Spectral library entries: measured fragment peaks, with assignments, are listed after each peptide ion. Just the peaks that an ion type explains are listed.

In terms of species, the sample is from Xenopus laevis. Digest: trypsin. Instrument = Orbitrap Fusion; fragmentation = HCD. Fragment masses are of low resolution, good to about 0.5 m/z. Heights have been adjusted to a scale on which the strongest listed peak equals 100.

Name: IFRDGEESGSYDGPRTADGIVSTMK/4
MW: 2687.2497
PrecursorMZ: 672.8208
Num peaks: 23
128.99 90 y1-H2O
136.00 67 imm Y
147.08 45 y1
233.12 29 a2
278.30 16 y2
466.13 35 y4
496.44 20 b9++
565.24 42 y5
667.33 100 y13++
718.35 31 b6
724.45 66 y14++
806.10 73 y15++
847.28 50 b7
849.76 60 y16++
859.05 48 y24+++
878.41 76 y17++
912.64 20 y18-H2O++
921.57 58 y9 or y18++
934.39 19 b8
1006.34 15 b19++
1060.51 19 b10-H2O
1062.49 12 b20++
1078.42 16 b10
Estimated confidence: confident, 99%

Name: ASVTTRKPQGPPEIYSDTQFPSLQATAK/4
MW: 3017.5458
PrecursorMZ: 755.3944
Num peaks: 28
120.19 12 imm F
129.09 14 y1-H2O
136.09 24 imm Y
230.13 9 a3
240.12 7 b3-H2O
258.11 6 b3
319.18 4 y3
390.22 10 y4
408.29 50 y8++
481.78 13 y9++
518.30 7 y5
631.36 10 y6
643.82 29 b18+++
675.59 28 b13++
718.40 39 y7
732.14 67 b14++
813.64 42 b15++
815.46 100 y8
816.38 51 y8 iso1
857.16 16 b16++
914.71 60 b17++
956.22 14 b18-H2O++
962.50 34 y9
963.44 20 y9 iso1
1020.20 18 b19-H2O++
1026.47 6 b10
1029.20 48 b19++
1280.47 3 y23++
Estimated confidence: confident, 99%